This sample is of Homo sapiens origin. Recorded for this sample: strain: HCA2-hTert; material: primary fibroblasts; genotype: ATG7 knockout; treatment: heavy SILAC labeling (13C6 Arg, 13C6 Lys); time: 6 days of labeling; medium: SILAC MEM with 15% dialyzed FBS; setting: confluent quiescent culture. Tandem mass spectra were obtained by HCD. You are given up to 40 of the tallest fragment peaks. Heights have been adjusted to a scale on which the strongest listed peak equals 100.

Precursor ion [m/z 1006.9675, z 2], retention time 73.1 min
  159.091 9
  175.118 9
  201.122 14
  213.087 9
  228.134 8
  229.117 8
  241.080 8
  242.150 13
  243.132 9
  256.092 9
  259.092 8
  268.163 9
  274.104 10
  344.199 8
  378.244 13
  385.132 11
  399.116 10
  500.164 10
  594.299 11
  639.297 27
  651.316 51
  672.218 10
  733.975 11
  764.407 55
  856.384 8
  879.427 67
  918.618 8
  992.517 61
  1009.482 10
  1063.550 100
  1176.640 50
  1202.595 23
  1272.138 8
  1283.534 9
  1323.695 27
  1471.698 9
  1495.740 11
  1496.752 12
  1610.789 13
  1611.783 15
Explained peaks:
ion	m/z
y1+	175.118
y5+	594.299
y6+	651.316
y7+	764.407
y8+	879.427
y9+	992.517
y10+	1063.550
y11+	1176.640
y12+	1323.695
y14+	1495.740
y15+	1610.789
b3+	274.104
b3-H2O+	256.092
b4-H2O+	385.132
b5-H2O+	500.164
b7-H2O+	672.218
LD-CO internal	201.122
LGG internal	228.134
LD internal	229.117
y14+ isotope	1496.752
y15+ isotope	1611.783
Possible peptides:
1) DGTEN(deam)GDFLALDLGGTNFR (prob. 0.98)
Modifications: deamidation on N5; Monoisotopic mass: 2011.9123 Da; Protein match: Hexokinase-1 (HK1, P19367); Position in protein: 521-539; Species: Homo sapiens; Observed mass: 2011.920 Da; Order not fixed by the main ion series: D1-T3, G6-D7, G15-F18